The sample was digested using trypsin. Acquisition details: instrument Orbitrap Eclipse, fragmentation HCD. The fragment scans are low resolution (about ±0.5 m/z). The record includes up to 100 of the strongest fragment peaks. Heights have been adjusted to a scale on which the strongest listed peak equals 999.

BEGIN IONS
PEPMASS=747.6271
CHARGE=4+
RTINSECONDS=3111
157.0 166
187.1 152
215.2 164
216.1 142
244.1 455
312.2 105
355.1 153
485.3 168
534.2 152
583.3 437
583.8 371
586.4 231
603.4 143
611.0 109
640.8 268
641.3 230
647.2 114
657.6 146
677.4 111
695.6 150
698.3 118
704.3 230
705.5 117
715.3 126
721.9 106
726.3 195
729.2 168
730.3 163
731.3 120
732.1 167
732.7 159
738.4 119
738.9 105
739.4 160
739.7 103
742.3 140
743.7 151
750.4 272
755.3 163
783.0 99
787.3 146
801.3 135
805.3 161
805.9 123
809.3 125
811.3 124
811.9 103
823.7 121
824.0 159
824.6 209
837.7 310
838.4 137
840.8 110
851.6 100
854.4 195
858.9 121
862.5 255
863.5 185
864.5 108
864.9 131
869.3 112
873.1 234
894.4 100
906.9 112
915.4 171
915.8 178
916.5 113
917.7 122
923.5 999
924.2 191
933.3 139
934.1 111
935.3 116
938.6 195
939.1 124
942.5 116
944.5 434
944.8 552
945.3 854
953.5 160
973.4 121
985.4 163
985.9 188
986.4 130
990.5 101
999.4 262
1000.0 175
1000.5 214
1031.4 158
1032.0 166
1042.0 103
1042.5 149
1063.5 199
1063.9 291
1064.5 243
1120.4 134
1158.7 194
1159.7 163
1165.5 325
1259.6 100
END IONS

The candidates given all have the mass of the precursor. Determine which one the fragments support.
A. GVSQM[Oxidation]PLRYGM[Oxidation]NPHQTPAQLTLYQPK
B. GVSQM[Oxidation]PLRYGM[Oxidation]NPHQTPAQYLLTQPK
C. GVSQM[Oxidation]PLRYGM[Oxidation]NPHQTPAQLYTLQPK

C - GVSQM[Oxidation]PLRYGM[Oxidation]NPHQTPAQLYTLQPK.

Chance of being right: 99%
Annotated peaks: [(485.3, "y4"), (586.4, "y5"), (862.5, "y7"), (990.5, "y8"), (1158.7, "y10"), (1259.6, "y11"), (944.8, "y24³⁺"), (157.0, "b2"), (732.7, "b13²⁺"), (864.9, "b15²⁺"), (999.4, "b18²⁺"), (1063.5, "b19²⁺"), (244.1, "y2 or b3"), (355.1, "b4-NH3 or y3-NH3"), (1159.7, "y10 13C")]